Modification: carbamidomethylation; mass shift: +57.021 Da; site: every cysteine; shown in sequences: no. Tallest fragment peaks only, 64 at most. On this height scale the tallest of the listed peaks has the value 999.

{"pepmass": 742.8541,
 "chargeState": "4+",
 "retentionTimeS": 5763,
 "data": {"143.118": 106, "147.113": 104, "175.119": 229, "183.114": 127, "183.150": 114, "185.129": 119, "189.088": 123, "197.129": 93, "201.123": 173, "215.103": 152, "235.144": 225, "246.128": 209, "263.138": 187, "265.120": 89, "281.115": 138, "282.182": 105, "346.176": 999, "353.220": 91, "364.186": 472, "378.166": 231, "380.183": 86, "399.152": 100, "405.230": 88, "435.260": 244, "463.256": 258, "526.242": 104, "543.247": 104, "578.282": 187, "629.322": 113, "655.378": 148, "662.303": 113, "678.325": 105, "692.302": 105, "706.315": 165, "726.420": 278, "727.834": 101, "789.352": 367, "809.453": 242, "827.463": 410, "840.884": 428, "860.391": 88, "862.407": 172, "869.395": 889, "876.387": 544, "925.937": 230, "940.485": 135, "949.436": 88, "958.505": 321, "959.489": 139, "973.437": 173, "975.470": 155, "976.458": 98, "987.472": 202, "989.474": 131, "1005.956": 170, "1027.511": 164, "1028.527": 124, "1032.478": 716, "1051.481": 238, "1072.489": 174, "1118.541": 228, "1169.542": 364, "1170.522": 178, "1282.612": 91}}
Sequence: no confident match
Neutral mass: 2967.387 Da

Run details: Origin (species): Rattus norvegicus. The sample: strain: Sprague-Dawley; material: liver; treatment: none (standard diet alone); dose: 0 mg/kg body weight; medium: standard diet; time: 12 weeks. Enzyme used for proteolysis: trypsin. Run on Q Exactive, fragmented with HCD.